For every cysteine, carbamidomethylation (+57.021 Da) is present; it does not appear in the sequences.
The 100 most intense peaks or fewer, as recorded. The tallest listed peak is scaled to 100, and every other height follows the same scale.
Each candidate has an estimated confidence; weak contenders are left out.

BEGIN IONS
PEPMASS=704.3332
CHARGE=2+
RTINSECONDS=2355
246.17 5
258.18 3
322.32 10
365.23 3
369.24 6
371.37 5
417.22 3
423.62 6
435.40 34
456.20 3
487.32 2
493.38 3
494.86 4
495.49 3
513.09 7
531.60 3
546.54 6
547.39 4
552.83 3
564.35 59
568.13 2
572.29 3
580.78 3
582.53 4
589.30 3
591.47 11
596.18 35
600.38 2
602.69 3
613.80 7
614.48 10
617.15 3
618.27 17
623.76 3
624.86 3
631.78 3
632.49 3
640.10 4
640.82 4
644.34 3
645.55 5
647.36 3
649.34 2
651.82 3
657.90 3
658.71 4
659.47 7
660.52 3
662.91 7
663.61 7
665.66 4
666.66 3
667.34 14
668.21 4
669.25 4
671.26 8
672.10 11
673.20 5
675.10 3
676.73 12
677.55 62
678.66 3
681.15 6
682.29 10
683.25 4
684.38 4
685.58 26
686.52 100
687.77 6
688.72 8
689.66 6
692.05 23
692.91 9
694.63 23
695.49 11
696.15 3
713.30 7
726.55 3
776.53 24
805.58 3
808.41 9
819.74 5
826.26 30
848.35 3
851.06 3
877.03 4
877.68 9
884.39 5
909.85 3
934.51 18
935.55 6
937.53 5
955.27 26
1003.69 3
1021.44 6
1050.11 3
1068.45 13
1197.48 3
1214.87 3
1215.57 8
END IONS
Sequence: EPCSGTVLELM(+15.99)R, 0.99
Modifications: oxidation on M11 | Precursor mass error: -1.1 ppm | Share of listed intensity explained: 29% | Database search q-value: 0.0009 | Order taken from the database: E1-P2, C3-S4, M11-R12
Ion assignments: 322.32 [y2], 369.24 [b3-H2O], 435.40 [y3], 456.20 [b4-H2O], 564.35 [y4], 591.47 [y10++], 614.48 [b6-H2O], 632.49 [b6], 659.47 [y5-H2O], 677.55 [y5], 678.66 [y5 isotope], 776.53 [y6], 877.68 [y7], 934.51 [y8], 935.55 [y8 isotope], 1003.69 [y9-H2O]

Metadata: Biological source: Trypanosoma brucei. The study characterises the Trypanosoma brucei ER-associated mRNA-binding protein ERBP1. Proteins co-purifying with TAP-tagged ERBP1 from bloodstream-form cells were identified by LC-MS in three independent experiments, with TAP-GFP cell lines as control. Sample conditions: material: bloodstream-form cells, affinity-purified protein complexes; extract: tandem affinity purification eluate. Cleaved with trypsin. Tandem mass spectra were obtained on LTQ Orbitrap by means of CID fragmentation. Fragments were measured at unit resolution, so match them within 0.5 m/z.